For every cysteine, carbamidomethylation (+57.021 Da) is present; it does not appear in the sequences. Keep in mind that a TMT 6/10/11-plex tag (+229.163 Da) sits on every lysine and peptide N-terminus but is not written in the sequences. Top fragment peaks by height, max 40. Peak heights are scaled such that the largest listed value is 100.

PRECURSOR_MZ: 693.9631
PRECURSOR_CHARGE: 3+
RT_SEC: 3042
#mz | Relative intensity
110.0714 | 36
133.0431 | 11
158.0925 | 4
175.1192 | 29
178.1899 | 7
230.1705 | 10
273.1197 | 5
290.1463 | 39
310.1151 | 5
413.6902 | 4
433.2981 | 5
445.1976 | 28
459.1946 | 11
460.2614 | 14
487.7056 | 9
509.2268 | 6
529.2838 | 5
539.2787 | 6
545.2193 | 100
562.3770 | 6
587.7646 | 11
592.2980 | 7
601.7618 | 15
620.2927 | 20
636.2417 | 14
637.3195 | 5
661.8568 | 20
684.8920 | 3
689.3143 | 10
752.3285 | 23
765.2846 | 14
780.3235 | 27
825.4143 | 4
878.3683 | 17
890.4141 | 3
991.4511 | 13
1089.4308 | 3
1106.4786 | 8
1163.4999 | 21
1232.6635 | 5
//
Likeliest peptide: TECCHGDLLECADDR
Confidence in the match: 0.99
PTMs: only the fixed ones; Formula: C78[13C]4H131N24[15N]O32S3; Precursor mass error: +0.8 ppm; Matched intensity: 78%; Bond coverage: 11 of 14; Source protein: Albumin (ALB, P02768); Residues: 267-281; Neutral mass: 2078.867 Da
Ions assigned: [(175.1192, "y1"), (290.1463, "y2"), (636.2417, "y5"), (765.2846, "y6"), (878.3683, "y7"), (991.4511, "y8"), (1106.4786, "y9"), (1163.4999, "y10"), (460.2614, "b2"), (620.2927, "b3"), (780.3235, "b4"), (459.1946, "b5(2+)"), (487.7056, "b6(2+)"), (1089.4308, "b7"), (545.2193, "b7(2+)"), (601.7618, "b8(2+)"), (158.0925, "y1-17"), (273.1197, "y2-17"), (310.1151, "y5-17(2+)"), (592.2980, "a3"), (752.3285, "a4"), (110.0714, "immonium H"), (133.0431, "immonium C(cam)"), (230.1705, "cleaved tag")]

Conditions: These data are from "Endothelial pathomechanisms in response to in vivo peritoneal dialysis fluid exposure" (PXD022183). The sample was sourced from Homo sapiens. Digestion protease: trypsin. Recorded with HCD fragmentation (instrument: Q Exactive).